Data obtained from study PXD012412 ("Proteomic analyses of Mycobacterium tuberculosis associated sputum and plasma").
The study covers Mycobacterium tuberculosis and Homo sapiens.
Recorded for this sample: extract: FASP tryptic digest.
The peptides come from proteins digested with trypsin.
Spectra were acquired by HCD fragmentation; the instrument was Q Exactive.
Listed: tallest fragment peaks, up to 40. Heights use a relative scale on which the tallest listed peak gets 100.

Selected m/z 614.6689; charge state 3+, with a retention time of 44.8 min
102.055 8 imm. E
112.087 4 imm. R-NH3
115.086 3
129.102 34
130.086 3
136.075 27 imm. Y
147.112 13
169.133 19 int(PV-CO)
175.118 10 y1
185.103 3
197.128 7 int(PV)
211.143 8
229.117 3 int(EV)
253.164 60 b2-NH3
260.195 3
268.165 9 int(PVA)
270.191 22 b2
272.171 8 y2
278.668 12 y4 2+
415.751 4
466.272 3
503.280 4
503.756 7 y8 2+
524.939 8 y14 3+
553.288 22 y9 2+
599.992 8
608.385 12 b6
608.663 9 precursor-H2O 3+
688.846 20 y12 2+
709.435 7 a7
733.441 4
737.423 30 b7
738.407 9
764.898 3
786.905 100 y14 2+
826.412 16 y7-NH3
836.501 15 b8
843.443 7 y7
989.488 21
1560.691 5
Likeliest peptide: LRPVAAEVYGTERQPR (prob. 0.99)
Modified residues: none
Chemical formula: C80H132N26O24
Calculated monoisotopic mass: 1840.9908 Da
Precursor mass error: -3.2 ppm
Share of listed intensity explained: 77%
Backbone bonds with an ion: 9 of 15
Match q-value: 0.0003
Protein match: Lactotransferrin (LTF, P02788)
Protein positions: 93-108
Taxon: Homo sapiens
Neutral mass: 1840.985 Da
Residues whose order the peaks leave open: L1-R2, P3-V4, G10-E12, R13-Q14